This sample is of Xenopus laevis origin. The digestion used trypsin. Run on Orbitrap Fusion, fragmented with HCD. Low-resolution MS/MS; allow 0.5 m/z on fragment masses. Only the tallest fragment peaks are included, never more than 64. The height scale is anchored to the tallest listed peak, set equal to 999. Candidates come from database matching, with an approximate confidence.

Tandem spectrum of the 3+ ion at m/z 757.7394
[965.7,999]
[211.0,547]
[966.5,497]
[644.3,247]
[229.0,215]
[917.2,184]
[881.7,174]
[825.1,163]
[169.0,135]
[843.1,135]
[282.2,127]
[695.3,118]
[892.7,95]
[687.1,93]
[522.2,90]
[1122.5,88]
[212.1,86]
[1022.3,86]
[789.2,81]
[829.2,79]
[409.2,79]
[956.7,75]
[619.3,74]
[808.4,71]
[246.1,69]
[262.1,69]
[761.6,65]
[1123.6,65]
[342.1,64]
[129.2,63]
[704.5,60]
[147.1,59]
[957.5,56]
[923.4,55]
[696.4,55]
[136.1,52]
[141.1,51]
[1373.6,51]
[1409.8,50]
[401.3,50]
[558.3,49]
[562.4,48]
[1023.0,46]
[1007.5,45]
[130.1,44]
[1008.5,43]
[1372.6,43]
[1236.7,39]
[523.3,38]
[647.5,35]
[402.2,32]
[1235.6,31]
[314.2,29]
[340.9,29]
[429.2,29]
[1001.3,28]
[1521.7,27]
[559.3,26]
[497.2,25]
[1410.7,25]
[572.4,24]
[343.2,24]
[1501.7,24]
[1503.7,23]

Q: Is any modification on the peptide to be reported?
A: Yes; acetylation on the N-terminus.

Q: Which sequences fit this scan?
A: [+42.0106]-SVLPALFEHIDKNQDLYVK (very strong, 99%)

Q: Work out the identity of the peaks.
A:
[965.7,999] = y16++
[211.0,547] = b2-H2O
[966.5,497] = ?
[644.3,247] = y16+++
[229.0,215] = b2
[917.2,184] = y15++
[881.7,174] = y14++
[825.1,163] = y13++
[169.0,135] = ?
[843.1,135] = ?
[282.2,127] = ?
[695.3,118] = ?
[892.7,95] = ?
[687.1,93] = y11++
[522.2,90] = y4
[1122.5,88] = y9
[212.1,86] = ?
[1022.3,86] = y17++
[789.2,81] = ?
[829.2,79] = ?
[409.2,79] = y3
[956.7,75] = ?
[619.3,74] = y5-H2O
[808.4,71] = ?
[246.1,69] = y2
[262.1,69] = ?
[761.6,65] = ?
[1123.6,65] = y9 iso1
[342.1,64] = b3
[129.2,63] = ?
[704.5,60] = ?
[147.1,59] = y1
[957.5,56] = ?
[923.4,55] = ?
[696.4,55] = ?
[136.1,52] = imm(Y)
[141.1,51] = ?
[1373.6,51] = ?
[1409.8,50] = ?
[401.3,50] = ?
[558.3,49] = ?
[562.4,48] = ?
[1023.0,46] = ?
[1007.5,45] = y8
[130.1,44] = ?
[1008.5,43] = ?
[1372.6,43] = y11
[1236.7,39] = ?
[523.3,38] = y4 iso1
[647.5,35] = ?
[402.2,32] = ?
[1235.6,31] = y10
[314.2,29] = a3
[340.9,29] = ?
[429.2,29] = ?
[1001.3,28] = ?
[1521.7,27] = ?
[559.3,26] = ?
[497.2,25] = ?
[1410.7,25] = ?
[572.4,24] = ?
[343.2,24] = ?
[1501.7,24] = y12
[1503.7,23] = ?

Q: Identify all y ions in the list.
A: y1, y2, y3, y4, y8, y9, y10, y11, y12, y13, y14, y15, y16 and y17.

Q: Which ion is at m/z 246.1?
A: Ion: y2. m/z: 246.1. Corresponds to the last 2 residues (VK), charge 1+.

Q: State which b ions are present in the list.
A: b2 and b3.

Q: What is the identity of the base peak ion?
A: It is y16++ at m/z 965.7: the last 16 residues (PALFEHIDKNQDLYVK), charge 2+.